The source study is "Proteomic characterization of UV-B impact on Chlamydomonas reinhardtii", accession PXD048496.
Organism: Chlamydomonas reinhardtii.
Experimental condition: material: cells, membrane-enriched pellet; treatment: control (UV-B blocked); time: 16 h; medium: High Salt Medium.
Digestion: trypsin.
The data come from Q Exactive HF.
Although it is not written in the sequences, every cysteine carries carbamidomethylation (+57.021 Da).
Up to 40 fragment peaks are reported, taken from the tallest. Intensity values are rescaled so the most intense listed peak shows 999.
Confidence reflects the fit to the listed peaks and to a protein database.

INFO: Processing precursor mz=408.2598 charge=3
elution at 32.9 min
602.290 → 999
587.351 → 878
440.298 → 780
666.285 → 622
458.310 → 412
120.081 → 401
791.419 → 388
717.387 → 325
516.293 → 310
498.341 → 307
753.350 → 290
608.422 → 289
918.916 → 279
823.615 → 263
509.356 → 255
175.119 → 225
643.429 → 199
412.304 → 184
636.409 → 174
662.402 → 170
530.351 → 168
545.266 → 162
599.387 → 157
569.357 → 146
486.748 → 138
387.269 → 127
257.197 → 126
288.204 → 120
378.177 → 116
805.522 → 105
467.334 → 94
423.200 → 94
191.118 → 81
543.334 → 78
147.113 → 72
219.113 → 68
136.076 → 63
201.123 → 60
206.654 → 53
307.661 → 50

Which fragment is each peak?
mz,ion
175.119,y1 +R
288.204,y2 +I
387.269,y3 +V
458.310,y4 +A
587.351,y5 +E
440.298,b4
412.304,a4

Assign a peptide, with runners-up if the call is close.
IRGIPVEAVIR, probability 99%

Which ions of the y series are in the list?
y1, y2, y3, y4 and y5.

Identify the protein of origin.
3-oxoacyl-[acyl-carrier-protein] reductase (CHLRE_12g495850v5, A8JDL8), residues 209 to 219.

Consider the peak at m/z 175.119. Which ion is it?
For m/z 175.119, the assignment is y1: the last residue (R), charge 1+.

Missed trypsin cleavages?
1 altogether: after R2.